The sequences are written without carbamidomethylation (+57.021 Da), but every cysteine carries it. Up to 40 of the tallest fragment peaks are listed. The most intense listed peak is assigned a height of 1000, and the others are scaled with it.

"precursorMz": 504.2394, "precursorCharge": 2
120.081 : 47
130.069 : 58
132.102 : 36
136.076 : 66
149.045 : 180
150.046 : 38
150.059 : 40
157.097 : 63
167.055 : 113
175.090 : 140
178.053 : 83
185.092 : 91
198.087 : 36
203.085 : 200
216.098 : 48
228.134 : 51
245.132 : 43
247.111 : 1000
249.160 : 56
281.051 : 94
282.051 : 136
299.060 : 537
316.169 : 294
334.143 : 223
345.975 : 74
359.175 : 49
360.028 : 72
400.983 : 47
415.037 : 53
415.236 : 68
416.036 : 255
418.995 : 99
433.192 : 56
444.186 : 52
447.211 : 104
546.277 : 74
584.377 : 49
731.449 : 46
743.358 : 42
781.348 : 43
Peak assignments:
- 150.059: y1 +M
- 247.111: y2 +P
- 334.143: y3 +S
- 203.085: b2 +MA
- 316.169: b3 +I
- 447.211: b4 +M
- 546.277: b5 +V
- 444.186: y4-H2O
- 743.358: b7-H2O
- 175.090: a2
- 157.097: int. SP-CO
- 185.092: int. SP
- 198.087: int. QS-H2O
- 216.098: int. QS
- 228.134: int. VQ
- 245.132: int. IM
- 359.175: int. MVQ
- 415.236: int. AIMV
Rank 1: MAIMVQSPM [very strong]
Modifications: none
Chemical formula: C42H74N10O12S3
Precursor error: -0.7 ppm
Bonds covered: 7 of 8
Protein: Poly [ADP-ribose] polymerase 1 (PARP1, P09874)
Protein positions: 35-43
Measured neutral mass: 1006.464 Da
Peptide ends: one end was not made by the enzyme
Order not fixed by the main ion series: M1-A2

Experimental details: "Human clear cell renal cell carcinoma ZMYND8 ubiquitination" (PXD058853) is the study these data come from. Taxon: Homo sapiens. Recorded for this sample: strain: HEK293T; material: cell lysate immunoprecipitate; genotype: overexpression of tagged ZMYND8, ubiquitin and SPOP. Enzyme used for proteolysis: trypsin. Note that the instrument was LTQ Orbitrap Elite. Peaks come from MaxQuant's processed lists, in which most multiply charged fragments are given as 1+.